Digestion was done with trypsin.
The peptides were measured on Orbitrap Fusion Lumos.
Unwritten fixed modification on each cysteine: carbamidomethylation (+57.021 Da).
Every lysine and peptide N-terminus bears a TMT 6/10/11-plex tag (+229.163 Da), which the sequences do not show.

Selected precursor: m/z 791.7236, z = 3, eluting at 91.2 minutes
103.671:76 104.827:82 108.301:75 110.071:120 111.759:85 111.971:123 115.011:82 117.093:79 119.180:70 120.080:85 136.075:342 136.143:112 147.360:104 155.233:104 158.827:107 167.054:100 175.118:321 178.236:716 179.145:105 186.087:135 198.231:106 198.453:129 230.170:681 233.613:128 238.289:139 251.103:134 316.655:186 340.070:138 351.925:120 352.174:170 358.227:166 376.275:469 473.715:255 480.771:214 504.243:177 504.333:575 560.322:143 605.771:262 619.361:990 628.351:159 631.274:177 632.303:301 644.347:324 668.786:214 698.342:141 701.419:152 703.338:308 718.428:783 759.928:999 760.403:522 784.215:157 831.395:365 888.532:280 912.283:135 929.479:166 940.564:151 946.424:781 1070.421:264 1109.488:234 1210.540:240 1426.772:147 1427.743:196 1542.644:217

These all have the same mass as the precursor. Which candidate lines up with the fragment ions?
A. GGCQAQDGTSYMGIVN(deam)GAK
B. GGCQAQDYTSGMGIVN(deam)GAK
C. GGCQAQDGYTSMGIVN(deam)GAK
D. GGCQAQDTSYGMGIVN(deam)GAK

It's B: GGCQAQDYTSGMGIVN(deam)GAK.

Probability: 0.99
Matched peaks: 376.275 -> y1, 504.333 -> y3, 619.361 -> y4, 718.428 -> y5, 888.532 -> y7, 1427.743 -> y12, 504.243 -> b3, 632.303 -> b4, 703.338 -> b5, 831.395 -> b6, 946.424 -> b7, 1109.488 -> b8, 1210.540 -> b9, 1542.644 -> b13, 136.075 -> imm. Y, 230.170 -> intact tag